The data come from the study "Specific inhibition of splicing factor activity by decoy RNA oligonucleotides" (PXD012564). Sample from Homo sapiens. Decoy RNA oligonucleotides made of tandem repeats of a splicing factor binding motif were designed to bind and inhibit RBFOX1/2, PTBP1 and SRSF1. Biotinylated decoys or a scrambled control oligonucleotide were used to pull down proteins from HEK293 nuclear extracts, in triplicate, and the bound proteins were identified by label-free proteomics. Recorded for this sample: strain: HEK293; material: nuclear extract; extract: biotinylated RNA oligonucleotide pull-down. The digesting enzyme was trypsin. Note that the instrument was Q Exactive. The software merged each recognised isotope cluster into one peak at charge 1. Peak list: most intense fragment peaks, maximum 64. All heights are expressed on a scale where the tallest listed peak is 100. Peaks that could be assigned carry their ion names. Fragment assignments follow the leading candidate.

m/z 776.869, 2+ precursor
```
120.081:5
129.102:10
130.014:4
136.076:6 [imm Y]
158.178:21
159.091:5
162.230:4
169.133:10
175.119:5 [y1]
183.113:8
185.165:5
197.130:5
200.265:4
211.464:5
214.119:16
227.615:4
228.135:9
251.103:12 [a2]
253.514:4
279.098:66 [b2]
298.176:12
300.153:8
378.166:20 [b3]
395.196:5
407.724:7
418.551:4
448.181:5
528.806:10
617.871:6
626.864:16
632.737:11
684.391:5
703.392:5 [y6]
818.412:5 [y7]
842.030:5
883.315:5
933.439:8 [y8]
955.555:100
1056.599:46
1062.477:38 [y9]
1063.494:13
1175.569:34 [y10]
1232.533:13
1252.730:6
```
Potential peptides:
1. DYVIEDDVNMAIR | almost certain
Elemental formula: C66H105N17O24S | Theoretical neutral mass: 1551.7239 Da | Bonds covered: 7 of 12 | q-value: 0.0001 | Protein's organism: Homo sapiens | Order taken from the database: D1-Y2, V8-I12